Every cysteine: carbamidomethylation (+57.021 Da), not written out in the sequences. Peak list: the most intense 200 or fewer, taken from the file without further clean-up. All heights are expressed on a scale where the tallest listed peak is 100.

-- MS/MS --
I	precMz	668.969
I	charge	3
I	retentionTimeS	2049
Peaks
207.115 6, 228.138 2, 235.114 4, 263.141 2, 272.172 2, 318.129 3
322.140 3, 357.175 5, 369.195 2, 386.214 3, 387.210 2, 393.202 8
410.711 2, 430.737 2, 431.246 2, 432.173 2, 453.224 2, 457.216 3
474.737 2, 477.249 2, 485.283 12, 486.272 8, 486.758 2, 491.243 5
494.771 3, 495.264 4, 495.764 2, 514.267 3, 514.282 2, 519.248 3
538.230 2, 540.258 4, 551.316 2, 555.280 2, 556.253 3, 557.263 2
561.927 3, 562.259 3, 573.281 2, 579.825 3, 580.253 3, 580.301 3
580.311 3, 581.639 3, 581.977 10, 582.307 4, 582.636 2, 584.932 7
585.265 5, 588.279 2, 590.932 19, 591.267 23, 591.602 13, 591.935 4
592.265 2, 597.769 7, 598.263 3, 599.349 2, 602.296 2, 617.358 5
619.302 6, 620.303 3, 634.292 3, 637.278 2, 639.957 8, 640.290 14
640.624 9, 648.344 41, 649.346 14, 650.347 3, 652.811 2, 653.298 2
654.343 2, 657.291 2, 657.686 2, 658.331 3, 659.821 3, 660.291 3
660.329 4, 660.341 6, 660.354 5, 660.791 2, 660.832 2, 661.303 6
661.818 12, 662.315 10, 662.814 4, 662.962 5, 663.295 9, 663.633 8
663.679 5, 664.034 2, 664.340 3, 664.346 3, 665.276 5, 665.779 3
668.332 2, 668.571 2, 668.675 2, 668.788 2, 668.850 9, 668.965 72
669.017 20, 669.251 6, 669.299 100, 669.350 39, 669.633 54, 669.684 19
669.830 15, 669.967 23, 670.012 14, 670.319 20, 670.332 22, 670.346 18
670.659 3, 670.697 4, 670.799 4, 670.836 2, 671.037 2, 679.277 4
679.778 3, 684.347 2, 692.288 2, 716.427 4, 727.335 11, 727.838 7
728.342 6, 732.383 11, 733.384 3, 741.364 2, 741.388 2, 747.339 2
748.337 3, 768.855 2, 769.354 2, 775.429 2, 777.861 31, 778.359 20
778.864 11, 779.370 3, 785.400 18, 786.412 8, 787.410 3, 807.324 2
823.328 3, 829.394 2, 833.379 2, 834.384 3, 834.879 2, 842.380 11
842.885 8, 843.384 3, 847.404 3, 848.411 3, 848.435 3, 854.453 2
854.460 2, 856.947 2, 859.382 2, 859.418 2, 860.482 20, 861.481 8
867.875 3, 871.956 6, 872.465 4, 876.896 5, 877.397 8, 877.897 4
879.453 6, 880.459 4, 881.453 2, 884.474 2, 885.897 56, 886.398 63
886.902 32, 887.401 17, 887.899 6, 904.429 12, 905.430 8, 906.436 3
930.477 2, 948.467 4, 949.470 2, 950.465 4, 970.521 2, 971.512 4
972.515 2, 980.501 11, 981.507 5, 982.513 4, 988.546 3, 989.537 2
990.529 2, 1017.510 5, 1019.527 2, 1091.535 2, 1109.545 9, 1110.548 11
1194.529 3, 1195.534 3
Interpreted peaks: 272.17 y2 +PR, 386.21 y3 +N, 485.28 y4 +V, 648.34 y5 +Y, 785.40 y6 +H, 393.20 y6++, 948.47 y7 +Y, 474.74 y7++, 540.26 y8++ +M, 1194.53 y9 +D, 597.77 y9++, 661.82 y10++ +K, 727.34 y11++ +M, 777.86 y12++ +T, 842.38 y13++ +E, 561.93 y13+++, 885.90 y14++ +S, 590.93 y14+++, 639.96 y15+++ +F, 322.14 b3 +SFS, 679.28 b11++, 652.81 y10-H2O++, 653.30 y10-NH3++, 768.86 y12-H2O++, 833.38 y13-H2O++, 876.90 y14-H2O++, 877.40 y14-NH3++, 207.12 a2, 662.96 prec-H2O+++, 663.30 prec-NH3+++, 668.97 prec+++, 318.13 internal SET, 538.23 internal KDMY, 562.26 y13+++ isotope, 591.27 y14+++ isotope, 591.60 y14+++ 2nd isotope, 591.94 y14+++ 3rd isotope, 640.29 y15+++ isotope, 640.62 y15+++ 2nd isotope, 649.35 y5 isotope, 650.35 y5 2nd isotope, 662.32 y10++ isotope, 662.81 y10++ 2nd isotope, 663.63 prec-NH3+++ isotope, 669.30 prec+++ isotope, 669.63 prec+++ 2nd isotope, 669.97 prec+++ 3rd isotope, 679.78 b11++ isotope, 727.84 y11++ isotope, 728.34 y11++ 2nd isotope, 769.35 y12-H2O++ isotope, 778.36 y12++ isotope, 778.86 y12++ 2nd isotope, 779.37 y12++ 3rd isotope, 842.89 y13++ isotope, 843.38 y13++ 2nd isotope, 877.90 y14-NH3++ isotope, 886.40 y14++ isotope, 886.90 y14++ 2nd isotope, 887.40 y14++ 3rd isotope, 949.47 y7 isotope, 1195.53 y9 isotope
Putative peptide: SFSETMKDMYHYVNPR
Estimated confidence: very high
Mods: none; Monoisotopic mass: 2003.8870 Da; Backbone bonds with an ion: 14 of 15; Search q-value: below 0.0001; Measured neutral mass: 2003.885 Da
Likely interfering peptide: NIETFLQDTQK [z=2] - 357.18 b3, 491.24 y4, 619.30 y5, 732.38 y6, 879.45 y7, 980.50 y8, 1109.55 y9

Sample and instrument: Sample from Flavobacterium sp. F52. Sample details: material: whole cells; medium: minimal A medium with glucose. Digested with trypsin. Which instrument? Orbitrap Fusion.